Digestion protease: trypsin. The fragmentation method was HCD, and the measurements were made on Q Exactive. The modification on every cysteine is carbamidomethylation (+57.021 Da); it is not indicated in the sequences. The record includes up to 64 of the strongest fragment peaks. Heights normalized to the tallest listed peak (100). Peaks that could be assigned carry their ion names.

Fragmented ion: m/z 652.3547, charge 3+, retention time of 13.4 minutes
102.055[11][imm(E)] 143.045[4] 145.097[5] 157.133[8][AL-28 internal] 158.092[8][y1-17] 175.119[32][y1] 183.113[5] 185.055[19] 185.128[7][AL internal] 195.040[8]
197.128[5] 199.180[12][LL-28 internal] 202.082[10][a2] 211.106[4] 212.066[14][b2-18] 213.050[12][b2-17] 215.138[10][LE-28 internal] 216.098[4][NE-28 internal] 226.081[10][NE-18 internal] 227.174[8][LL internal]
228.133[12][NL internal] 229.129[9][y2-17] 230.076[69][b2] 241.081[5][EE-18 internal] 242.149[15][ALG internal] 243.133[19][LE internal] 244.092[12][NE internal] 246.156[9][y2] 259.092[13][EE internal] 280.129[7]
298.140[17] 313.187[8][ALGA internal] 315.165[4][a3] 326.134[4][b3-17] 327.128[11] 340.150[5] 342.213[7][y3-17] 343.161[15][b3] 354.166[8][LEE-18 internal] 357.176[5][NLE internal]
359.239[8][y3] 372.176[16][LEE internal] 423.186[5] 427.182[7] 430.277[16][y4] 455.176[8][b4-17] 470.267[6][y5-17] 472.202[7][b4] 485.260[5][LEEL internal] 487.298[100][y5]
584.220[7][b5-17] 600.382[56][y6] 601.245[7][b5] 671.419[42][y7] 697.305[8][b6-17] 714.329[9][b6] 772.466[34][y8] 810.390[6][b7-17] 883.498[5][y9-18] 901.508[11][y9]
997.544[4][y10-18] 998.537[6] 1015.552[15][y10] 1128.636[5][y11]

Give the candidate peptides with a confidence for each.
DNLEELLLNETALGALAR
Certainty: very high, 99%

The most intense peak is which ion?
The peak at m/z 487.298 belongs to y5, i.e. the last 5 residues (GALAR), charge 1+.

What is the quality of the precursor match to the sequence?
That is an error of +2.6 ppm, since the calculated m/z is 652.3530.